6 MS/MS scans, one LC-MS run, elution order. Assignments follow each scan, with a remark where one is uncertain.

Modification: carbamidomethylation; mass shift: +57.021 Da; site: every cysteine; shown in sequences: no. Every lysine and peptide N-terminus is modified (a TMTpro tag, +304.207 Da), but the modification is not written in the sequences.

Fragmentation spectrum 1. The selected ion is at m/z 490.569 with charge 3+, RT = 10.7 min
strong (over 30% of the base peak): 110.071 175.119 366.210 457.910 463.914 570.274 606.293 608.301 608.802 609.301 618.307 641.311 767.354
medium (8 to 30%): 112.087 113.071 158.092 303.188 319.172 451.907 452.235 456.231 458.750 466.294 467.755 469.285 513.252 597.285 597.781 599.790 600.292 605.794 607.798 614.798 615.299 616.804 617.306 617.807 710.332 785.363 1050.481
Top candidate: GSRGS[+79.9663]AGGHGSR (confidence 0.85); alternatively GS[+79.9663]RGSAGGHGSR (confidence 0.15)
These differ only in where the modification sits.
Molecular formula: C48[13C]7H94N21[15N]2O22P
Theoretical neutral mass: 1468.6857 Da
Protein match: Eukaryotic translation initiation factor 4H (EIF4H, Q15056)
Species: Homo sapiens
Order not fixed by the main ion series: G1-R3, G4-S5, G10-S11
Interpreted peaks for the first candidate: {"110.07": "H immonium", "112.09": "R-17 immonium", "158.09": "y1-17", "175.12": "y1", "303.19": "b3(2+)", "319.17": "y3", "366.21": "b5-98(2+)", "456.23": "y4", "457.91": "precursor-98(3+)", "458.75": "b8-98(2+)", "513.25": "y5", "570.27": "y6", "641.31": "y7", "710.33": "y8-98", "767.35": "y9-98"}

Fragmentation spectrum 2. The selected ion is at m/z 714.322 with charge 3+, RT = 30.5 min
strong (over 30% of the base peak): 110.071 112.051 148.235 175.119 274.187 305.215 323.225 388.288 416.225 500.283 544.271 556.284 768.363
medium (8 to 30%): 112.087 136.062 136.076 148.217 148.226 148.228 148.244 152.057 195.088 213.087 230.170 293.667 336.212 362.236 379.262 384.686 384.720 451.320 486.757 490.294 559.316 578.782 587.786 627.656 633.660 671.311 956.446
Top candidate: HGSLSADDSTPDAS[+79.9663]PGSR (confidence 0.98)
Molecular formula: C77[13C]7H135N24[15N]2O37P
Theoretical neutral mass: 2139.9395 Da
Protein match: C2 calcium-dependent domain-containing protein 4C (C2CD4C, Q8TF44)
Species: Homo sapiens
Order not fixed by the main ion series: H1-S3, L4-D7, T10-S14, P15-S17
Interpreted peaks: {"110.07": "H immonium", "112.09": "R-17 immonium", "175.12": "y1", "213.09": "int(PD)", "293.67": "b3(2+)", "305.22": "whole tag", "384.69": "y8-98(2+)", "384.72": "b5-18(2+)", "416.23": "y4", "486.76": "b7(2+)", "544.27": "b8(2+)", "556.28": "y6-98", "578.78": "b9-18(2+)", "587.79": "b9(2+)", "671.31": "y7-98", "768.36": "y8-98", "956.45": "y10-98"}

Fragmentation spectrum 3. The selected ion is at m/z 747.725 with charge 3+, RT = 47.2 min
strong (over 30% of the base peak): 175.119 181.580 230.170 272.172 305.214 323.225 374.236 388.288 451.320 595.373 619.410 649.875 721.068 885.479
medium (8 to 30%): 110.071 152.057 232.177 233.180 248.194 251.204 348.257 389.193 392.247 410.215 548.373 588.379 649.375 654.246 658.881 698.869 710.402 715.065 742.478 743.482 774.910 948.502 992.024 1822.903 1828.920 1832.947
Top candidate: S[+79.9663]PENTEGKDGSK (confidence 0.80); alternatively SPENT[+79.9663]EGKDGSK (confidence 0.10)
These differ only in where the modification sits.
Protein match: High mobility group nucleosome-binding domain-containing protein 3 (HMGN3, Q15651)
Species: Homo sapiens
Interpreted peaks for the first candidate: {"305.21": "whole tag", "451.32": "y1", "595.37": "y3", "710.40": "y4", "715.07": "precursor-98(3+)", "774.91": "b9-98(2+)", "885.48": "y11(2+)"}

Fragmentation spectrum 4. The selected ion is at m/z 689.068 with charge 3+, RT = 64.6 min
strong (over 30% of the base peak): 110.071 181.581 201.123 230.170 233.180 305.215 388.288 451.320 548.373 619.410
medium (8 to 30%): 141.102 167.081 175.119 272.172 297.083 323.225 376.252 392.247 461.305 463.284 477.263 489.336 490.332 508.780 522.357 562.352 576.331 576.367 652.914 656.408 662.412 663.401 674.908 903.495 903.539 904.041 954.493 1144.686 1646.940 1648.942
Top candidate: SALSPSKS[+79.9663]PAK (confidence 0.85); alternatively SALSPS[+79.9663]KSPAK (confidence 0.10)
These differ only in where the modification sits.
Molecular formula: C70[13C]21H157N16[15N]6O28P
Theoretical neutral mass: 2064.1802 Da
Order not fixed by the main ion series: P5-S8
Interpreted peaks for the first candidate: {"305.22": "whole tag", "392.25": "b1", "451.32": "y1", "463.28": "b2", "522.36": "y2", "548.37": "a3", "576.37": "b3", "619.41": "y3", "652.91": "y7-98(2+)", "656.41": "precursor-98(3+)", "663.40": "b4", "674.91": "b8-98(2+)"}

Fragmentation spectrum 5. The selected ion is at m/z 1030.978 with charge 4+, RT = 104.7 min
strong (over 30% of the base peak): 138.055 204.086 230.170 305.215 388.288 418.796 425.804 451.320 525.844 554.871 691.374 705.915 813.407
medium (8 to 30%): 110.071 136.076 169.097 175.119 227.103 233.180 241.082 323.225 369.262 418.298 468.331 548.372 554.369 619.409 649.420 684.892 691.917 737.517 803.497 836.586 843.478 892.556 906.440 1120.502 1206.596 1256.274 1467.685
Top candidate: KVVDYS[+79.9663]QFQES[+79.9663]DDADEDYGRDSGPPTK (confidence 0.85)
Molecular formula: C153[13C]21H267N37[15N]6O67P2
Theoretical neutral mass: 4119.8809 Da
Protein match: Nuclear ubiquitous casein and cyclin-dependent kinase substrate 1 (NUCKS1, Q9H1E3)
Species: Homo sapiens
Order not fixed by the main ion series: Y5-D13, A14-D15, E16-D17, Y18-S22, G23-P24, P25-T26
Interpreted peaks: {"136.08": "Y immonium", "305.22": "whole tag", "369.26": "b1(2+)", "418.80": "b2(2+)", "451.32": "y1", "468.33": "b3(2+)", "525.84": "b4(2+)", "649.42": "y3", "691.37": "y10(2+)", "705.92": "b7-98(2+)", "737.52": "b1", "803.50": "y5", "813.41": "y12(2+)", "836.59": "b2", "843.48": "b9-98(2+)", "906.44": "y14(2+)", "1120.50": "y18-98(2+)"}

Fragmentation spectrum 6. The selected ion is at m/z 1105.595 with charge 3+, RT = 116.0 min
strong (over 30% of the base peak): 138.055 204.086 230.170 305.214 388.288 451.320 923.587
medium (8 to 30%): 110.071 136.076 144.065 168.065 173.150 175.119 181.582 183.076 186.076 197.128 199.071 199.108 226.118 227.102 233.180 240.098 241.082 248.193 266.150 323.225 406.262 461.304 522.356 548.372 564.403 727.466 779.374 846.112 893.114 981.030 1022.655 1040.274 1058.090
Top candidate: TEEDS[+79.9663]KS[+79.9663]IKSDVPVYLK (confidence 0.35); alternatively TEEDS[+79.9663]KSIKS[+79.9663]DVPVYLK (confidence 0.30); alternatively TEEDSKS[+79.9663]IKS[+79.9663]DVPVYLK (confidence 0.20)
These differ only in where the modification sits.
Protein match: Centrosomal protein of 170 kDa (CEP170, Q5SW79)
Species: Homo sapiens
Interpreted peaks for the first candidate: {"136.08": "Y immonium", "305.21": "whole tag", "406.26": "b1", "451.32": "y1", "564.40": "y2", "727.47": "y3", "779.37": "b4", "923.59": "y5", "1022.66": "y6"}

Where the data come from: Sample from Homo sapiens. Sample conditions: material: cortical organoids. enzyme=trypsin. Spectra were recorded on Orbitrap Fusion Lumos using HCD fragmentation.